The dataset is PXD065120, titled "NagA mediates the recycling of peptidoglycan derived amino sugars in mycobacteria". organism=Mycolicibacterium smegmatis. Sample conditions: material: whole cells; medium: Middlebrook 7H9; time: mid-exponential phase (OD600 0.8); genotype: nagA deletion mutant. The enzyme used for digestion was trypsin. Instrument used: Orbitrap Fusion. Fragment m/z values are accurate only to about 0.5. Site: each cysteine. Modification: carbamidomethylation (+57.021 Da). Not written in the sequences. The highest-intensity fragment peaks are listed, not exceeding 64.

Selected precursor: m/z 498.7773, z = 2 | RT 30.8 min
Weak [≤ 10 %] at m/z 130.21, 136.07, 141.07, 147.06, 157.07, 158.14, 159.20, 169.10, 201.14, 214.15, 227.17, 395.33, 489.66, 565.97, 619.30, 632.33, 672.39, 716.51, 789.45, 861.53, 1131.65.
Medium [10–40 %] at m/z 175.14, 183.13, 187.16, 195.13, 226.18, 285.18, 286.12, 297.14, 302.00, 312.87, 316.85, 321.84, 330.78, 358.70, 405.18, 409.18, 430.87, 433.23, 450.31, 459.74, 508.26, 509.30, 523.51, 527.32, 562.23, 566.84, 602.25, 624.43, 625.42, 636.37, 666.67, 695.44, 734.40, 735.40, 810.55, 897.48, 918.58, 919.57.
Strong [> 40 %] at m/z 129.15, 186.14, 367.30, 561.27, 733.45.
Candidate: VSDAPPALAR (99%)
Precursor error: +0.1 ppm
Intensity explained: 29%
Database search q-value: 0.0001
Organism: Mycolicibacterium smegmatis
Neutral mass: 995.540 Da
Stretches of unproven order: P6-A9
What each peak is: y1-H2O = 157.07; a2 = 159.20; b2-H2O = 169.10; y1 = 175.14; b3 = 302.00; y6^2+ = 312.87; prec-H2O^2+ = 489.66; y5 = 527.32; y6 = 624.43; y6 isotope = 625.42; y7 = 695.44; b8-H2O = 733.45; b8-H2O isotope = 734.40; y8 = 810.55; y9 = 897.48